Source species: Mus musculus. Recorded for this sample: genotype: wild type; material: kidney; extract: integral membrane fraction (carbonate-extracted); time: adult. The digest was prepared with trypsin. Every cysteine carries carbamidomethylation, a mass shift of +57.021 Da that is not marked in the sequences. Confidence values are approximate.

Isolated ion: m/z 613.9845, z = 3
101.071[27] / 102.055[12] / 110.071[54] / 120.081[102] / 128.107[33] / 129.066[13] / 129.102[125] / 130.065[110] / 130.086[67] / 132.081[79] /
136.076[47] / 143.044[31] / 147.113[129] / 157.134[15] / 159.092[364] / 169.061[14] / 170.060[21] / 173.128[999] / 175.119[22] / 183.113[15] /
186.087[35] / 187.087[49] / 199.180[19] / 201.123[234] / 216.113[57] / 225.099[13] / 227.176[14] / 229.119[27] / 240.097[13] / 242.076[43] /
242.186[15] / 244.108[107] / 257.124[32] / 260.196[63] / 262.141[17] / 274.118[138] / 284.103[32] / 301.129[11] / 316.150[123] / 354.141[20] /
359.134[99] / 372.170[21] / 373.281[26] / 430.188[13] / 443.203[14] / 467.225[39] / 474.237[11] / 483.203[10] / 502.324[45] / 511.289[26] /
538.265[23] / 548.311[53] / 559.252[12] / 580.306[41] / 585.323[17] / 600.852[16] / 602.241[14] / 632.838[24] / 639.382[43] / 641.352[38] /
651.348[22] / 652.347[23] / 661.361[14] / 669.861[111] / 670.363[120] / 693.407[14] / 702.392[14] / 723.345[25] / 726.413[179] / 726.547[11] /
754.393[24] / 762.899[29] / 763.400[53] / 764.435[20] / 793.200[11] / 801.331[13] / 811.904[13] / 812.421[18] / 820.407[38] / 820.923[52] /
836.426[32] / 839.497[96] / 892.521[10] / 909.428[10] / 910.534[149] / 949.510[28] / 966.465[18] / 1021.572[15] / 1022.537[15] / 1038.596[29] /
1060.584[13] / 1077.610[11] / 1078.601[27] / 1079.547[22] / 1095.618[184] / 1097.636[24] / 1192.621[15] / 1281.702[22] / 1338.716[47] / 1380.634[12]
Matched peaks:
101.07: immonium Q
110.07: immonium H
129.10: y1-H2O
130.09: y1-NH3
147.11: y1
159.09: immonium W
173.13: a2
183.11: b2-H2O
186.09: GQ internal
199.18: LL-CO internal
201.12: b2
216.11: WG-CO internal
225.10: SH internal
227.18: LL internal
229.12: LD internal
242.19: y2-H2O
244.11: WG internal
257.12: GQA internal
260.20: y2
301.13: GWG internal
316.15: b3
354.14: SHQ(+0.98) internal
359.13: DWG internal
373.28: y3
430.19: WGW internal
443.20: WGQA internal
467.23: ISHQ(+0.98) internal
502.32: y4
511.29: y9-NH3++
548.31: y10++
559.25: b5
632.84: y11-NH3++
639.38: y5
641.35: y11++
669.86: y12++
670.36: y12++ iso1
726.41: y6
754.39: y13-NH3++
762.90: y13++
763.40: y13++ iso1
811.90: y14-NH3++
820.41: y14++
839.50: y7
892.52: y8-H2O
910.53: y8
1021.57: y9-NH3
1038.60: y9
1077.61: y10-H2O
1078.60: y10-NH3
1095.62: y10
1281.70: y11
1338.72: y12
Match: SLDWGWGQAISHQ(+0.98)LLK, 0.99
Mass error: +0.1 ppm
Explained intensity: 75%
Bond coverage: 14 of 15
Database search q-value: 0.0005
Source protein: Meprin A subunit alpha (Mep1a, P28825)
Position in protein: 563-578
Measured neutral mass: 1838.932 Da